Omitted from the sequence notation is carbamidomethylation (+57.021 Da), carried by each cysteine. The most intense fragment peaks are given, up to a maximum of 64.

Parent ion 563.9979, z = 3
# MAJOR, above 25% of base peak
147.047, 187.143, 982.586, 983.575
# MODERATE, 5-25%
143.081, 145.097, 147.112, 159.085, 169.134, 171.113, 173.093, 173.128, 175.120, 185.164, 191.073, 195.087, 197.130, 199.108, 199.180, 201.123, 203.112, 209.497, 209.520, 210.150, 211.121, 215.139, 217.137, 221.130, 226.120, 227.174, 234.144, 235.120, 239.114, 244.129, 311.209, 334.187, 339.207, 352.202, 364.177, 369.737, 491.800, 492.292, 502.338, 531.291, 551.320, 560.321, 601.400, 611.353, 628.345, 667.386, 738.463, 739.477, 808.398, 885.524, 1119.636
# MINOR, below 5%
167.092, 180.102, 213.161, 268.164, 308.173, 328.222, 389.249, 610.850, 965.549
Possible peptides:
- AATLITHPFHVITLR, 99%
Modified residues: none
Theoretical neutral mass: 1688.9726 Da
Error: -0.4 ppm
Share of listed intensity explained: 58%
Bonds covered: 12 of 14
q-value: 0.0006
Source protein: Mitochondrial carrier homolog 2 (MTCH2, Q9Y6C9)
Position in protein: 133-147
Taxon: Homo sapiens
Measured neutral mass: 1688.972 Da
Order taken from the database: T13-L14
Ions assigned:
mz,ion
143.081,b_2
145.097,internal-AT-CO
173.093,internal-AT
175.120,y_1
185.164,internal-VI-CO
187.143,internal-TL-CO
197.130,internal-TL-H2O
199.180,internal-LI-CO
211.121,internal-TH-CO
213.161,internal-VI
215.139,internal-TL
226.120,b_3-H2O
227.174,internal-LI
235.120,internal-HP
239.114,internal-TH
244.129,b_3
328.222,internal-TLI
339.207,b_4-H2O
369.737,y_6 2+
389.249,y_3
491.800,y_8 2+
502.338,y_4
551.320,y_9-H2O 2+
560.321,y_9 2+
601.400,y_5
610.850,y_10 2+
667.386,y_11 2+
738.463,y_6
885.524,y_7
965.549,y_8-NH3
982.586,y_8
1119.636,y_9

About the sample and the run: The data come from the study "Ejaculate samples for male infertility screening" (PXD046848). Origin (species): Homo sapiens. Recorded for this sample: material: spermatozoa; clinical group: healthy normozoospermic fertile. Protease: trypsin. What were the spectra measured on? Q Exactive HF.